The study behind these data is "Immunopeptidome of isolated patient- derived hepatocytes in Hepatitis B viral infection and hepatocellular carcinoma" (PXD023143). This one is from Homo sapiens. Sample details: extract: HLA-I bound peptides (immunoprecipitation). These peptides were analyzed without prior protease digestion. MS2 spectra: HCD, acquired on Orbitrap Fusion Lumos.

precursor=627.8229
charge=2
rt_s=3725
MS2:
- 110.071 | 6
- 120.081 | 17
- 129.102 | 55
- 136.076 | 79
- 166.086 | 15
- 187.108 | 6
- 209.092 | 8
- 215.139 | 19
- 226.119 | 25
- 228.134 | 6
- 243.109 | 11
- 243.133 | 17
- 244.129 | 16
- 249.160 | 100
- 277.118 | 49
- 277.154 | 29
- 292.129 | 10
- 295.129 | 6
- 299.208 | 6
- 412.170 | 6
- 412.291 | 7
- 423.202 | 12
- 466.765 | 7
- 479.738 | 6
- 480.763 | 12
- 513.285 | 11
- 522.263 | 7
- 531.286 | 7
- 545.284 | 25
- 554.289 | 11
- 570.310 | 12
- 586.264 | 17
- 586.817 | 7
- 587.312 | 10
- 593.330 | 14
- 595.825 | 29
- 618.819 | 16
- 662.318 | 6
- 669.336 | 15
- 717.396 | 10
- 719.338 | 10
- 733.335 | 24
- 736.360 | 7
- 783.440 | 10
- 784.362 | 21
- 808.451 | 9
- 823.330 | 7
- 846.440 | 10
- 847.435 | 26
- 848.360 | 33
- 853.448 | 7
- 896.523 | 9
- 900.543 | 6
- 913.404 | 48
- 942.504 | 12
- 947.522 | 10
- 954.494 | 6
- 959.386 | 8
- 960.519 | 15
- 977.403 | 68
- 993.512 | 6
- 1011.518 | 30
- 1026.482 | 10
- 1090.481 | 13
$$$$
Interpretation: DKGTM[+15.9949]LGKIEF
Reliability: confident
Modified residues: oxidation on M5
Chemical formula: C55H91N13O18S
Theoretical neutral mass: 1253.6326 Da
Precursor error: -1.1 ppm
Bonds covered: 9 of 10
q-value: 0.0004
Protein match: Carbamoyl-phosphate synthase [ammonia], mitochondrial (CPS1, P31327)
Position in protein: 175-185
Protein's organism: Homo sapiens
Neutral mass: 1253.631 Da
Peak identities: 277.118 y2-H2O; 1011.518 y9; 595.825 precursor-CH4SO++; 847.435 b8; 545.284 b10++; 226.119 b2-H2O; 120.081 imm F; 618.819 precursor-H2O++; 244.129 b2; 166.086 y1; 960.519 b9; 593.330 y5; 570.310 y10++; 942.504 b9-H2O; 480.763 b9++; 719.338 b7; 947.522 y9-CH4SO; 783.440 b8-CH4SO; 896.523 b9-CH4SO; 412.291 internal-LGKI; 853.448 y7; 299.208 internal-LGK; 662.318 b6; 954.494 y8; 295.129 y2; 993.512 y9-H2O
Looks chimeric with: YLEDFYTRM[+15.9949], charge 2, m/z 627.28; its peaks: 277.154 b2; 423.202 y3; 586.264 y4; 733.335 y5; 848.360 y6; 977.403 y7; 1090.481 y8